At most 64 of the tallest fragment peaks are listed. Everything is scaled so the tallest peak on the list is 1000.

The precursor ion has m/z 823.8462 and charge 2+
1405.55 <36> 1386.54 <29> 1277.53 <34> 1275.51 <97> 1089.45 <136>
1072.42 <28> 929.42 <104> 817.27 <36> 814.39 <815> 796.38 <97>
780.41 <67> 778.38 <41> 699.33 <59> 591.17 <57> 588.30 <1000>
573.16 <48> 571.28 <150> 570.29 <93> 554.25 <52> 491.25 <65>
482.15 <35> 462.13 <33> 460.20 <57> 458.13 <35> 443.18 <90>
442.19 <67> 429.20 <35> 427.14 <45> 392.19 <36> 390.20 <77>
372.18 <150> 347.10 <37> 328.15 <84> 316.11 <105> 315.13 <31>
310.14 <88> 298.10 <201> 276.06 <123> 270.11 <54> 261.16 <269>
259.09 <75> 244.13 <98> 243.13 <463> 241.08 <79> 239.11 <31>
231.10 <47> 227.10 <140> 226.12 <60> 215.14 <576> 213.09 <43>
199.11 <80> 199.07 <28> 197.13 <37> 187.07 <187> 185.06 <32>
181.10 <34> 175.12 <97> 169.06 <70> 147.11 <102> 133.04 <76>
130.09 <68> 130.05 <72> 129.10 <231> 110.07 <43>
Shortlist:
1. LEEGEC(cam)DPEPTENK, very strong, 99%
Modified residues: carbamidomethylation on C6
Elemental formula: C66H103N17O30S
Backbone bonds with an ion: 11 of 13
From protein: Chromodomain-helicase-DNA-binding protein 1 (LOC126911471, A0A2H1VTI9)
Location: 1597-1610
Taxon: Spodoptera frugiperda
Stretches of unproven order: L1-E2, P8-E9
Fragment ions: 588.30 is y5; 814.39 is y7; 215.14 is a2; 243.13 is b2; 261.16 is y2; 129.10 is y1-H2O; 298.10 is internal-EEG-H2O; 187.07 is internal-EG; 571.28 is y5-NH3; 227.10 is internal-PE; 1089.45 is y9; 276.06 is internal-C(cam)D; 316.11 is internal-EEG; 929.42 is y8; 147.11 is y1; 796.38 is y7-H2O; 1275.51 is y11; 570.29 is y5-H2O; 310.14 is internal-EPT-H2O; 328.15 is internal-EPT; 199.11 is internal-PT; 241.08 is internal-EE-H2O; 390.20 is y3; 133.04 is Imm-C(cam); 259.09 is internal-EE; 169.06 is internal-EG-H2O; 130.09 is y1-NH3; 442.19 is internal-PTEN; 491.25 is y4; 699.33 is y6-H2O; 554.25 is internal-PEPTE; 231.10 is internal-TE; 213.09 is internal-DP; 347.10 is internal-GEC(cam); 429.20 is b4; 181.10 is internal-PT-H2O; 462.13 is internal-GEC(cam)D; 1386.54 is b12; 1072.42 is y9-NH3

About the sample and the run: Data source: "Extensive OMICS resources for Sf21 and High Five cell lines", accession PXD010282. Species listed for the study: Spodoptera frugiperda and Trichoplusia ni. The sample: strain: Sf21; material: cells; extract: tryptic peptides, high pH reversed-phase prefractionated; method: MaxQuant Andromeda peak list, HCD FTMS. enzyme=trypsin. Fragment m/z values are singly charged equivalents where a charge could be assigned, and as recorded otherwise.